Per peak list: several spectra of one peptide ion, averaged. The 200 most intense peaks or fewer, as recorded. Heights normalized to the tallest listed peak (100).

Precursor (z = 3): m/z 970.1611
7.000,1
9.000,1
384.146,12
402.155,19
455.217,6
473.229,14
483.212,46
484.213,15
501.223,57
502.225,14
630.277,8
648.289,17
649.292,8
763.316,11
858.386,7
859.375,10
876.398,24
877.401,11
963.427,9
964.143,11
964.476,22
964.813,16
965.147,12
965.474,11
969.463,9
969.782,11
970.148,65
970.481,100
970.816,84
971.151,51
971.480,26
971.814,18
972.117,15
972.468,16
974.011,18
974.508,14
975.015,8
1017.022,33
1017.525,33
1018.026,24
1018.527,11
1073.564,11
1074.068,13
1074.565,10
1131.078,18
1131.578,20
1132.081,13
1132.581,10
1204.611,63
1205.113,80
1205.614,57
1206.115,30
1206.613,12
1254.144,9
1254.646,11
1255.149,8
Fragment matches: 1017.02: y19^2; 1073.56: y20^2; 1131.08: y21^2; 1204.61: y22^2; 1254.14: y23^2; 402.16: b4; 501.22: b5; 648.29: b6; 763.32: b7; 876.40: b8; 963.43: b9; 384.15: b4-18; 483.21: b5-18; 630.28: b6-18; 858.39: b8-18; 859.38: b8-17; 473.23: a5; 964.14: parent-18^3; 964.48: parent-17^3; 970.15: parent^3; 484.21: b5-18 isotope; 502.23: b5 isotope; 649.29: b6 isotope; 877.40: b8 isotope; 964.81: parent-17^3 isotope; 965.15: parent-17^3 2nd isotope; 965.47: parent-17^3 3rd isotope; 970.48: parent^3 isotope; 970.82: parent^3 2nd isotope; 971.15: parent^3 3rd isotope; 1017.53: y19^2 isotope; 1018.03: y19^2 2nd isotope; 1018.53: y19^2 3rd isotope; 1074.07: y20^2 isotope; 1074.57: y20^2 2nd isotope; 1131.58: y21^2 isotope; 1132.08: y21^2 2nd isotope; 1132.58: y21^2 3rd isotope; 1205.11: y22^2 isotope; 1205.61: y22^2 2nd isotope; 1206.12: y22^2 3rd isotope; 1254.65: y23^2 isotope; 1255.15: y23^2 2nd isotope
Potential peptides: {"GENTVFDISPSSLSVSVEHSHLTIPQK": 0.60}

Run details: The sample was obtained from Zea mays. MS/MS fragmentation: CID.